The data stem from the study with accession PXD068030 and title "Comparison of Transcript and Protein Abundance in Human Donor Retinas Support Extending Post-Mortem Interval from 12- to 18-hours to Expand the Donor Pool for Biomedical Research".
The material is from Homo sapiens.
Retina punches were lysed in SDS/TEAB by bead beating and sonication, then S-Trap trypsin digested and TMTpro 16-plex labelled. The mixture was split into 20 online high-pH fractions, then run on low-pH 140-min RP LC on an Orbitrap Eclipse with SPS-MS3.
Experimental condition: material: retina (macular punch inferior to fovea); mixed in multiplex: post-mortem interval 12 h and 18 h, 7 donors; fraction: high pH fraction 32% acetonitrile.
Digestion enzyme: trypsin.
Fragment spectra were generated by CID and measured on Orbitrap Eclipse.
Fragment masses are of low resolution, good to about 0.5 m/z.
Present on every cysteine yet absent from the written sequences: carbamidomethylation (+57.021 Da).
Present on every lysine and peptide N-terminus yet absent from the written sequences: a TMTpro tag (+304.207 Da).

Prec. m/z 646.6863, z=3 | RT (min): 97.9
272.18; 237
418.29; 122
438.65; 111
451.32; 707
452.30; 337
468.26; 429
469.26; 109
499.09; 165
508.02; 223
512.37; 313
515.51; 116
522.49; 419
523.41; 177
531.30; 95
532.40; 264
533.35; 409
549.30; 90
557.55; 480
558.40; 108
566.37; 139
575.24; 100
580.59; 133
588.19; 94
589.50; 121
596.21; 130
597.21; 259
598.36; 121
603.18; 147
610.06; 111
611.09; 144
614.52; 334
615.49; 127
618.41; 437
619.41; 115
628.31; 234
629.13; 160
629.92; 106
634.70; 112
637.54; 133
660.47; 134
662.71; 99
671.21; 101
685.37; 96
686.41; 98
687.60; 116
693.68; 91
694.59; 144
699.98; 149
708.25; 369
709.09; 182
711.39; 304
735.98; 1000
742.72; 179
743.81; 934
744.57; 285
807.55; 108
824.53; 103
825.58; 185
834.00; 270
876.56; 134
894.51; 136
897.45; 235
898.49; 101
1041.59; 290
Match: LLEFSFWNEPVPR [0.99]
Mods: only the fixed ones | Theoretical neutral mass: 1937.0372 Da | Error: -0.1 ppm | Cleavages seen: 10 of 12 | Protein match: Protein NipSnap homolog 2 (NIPSNAP2, O75323) | Position in protein: 169-181 | Specificity: one end was not made by the enzyme | Residues the ladder does not order: P10-V11, P12-R13
Peak labels: {"y2": 272.18, "b1": 418.29, "y4": 468.26, "y4+i": 469.26, "b6-18^2": 512.37, "y8^2": 522.49, "b2": 531.30, "y9^2": 566.37, "y5": 597.21, "y5+i": 598.36, "b7^2": 614.52, "b3": 660.47, "y6": 711.39, "b9^2": 735.98, "b4": 807.55, "b11^2": 834.00, "b5": 894.51, "y7": 897.45, "y7+i": 898.49, "b6": 1041.59}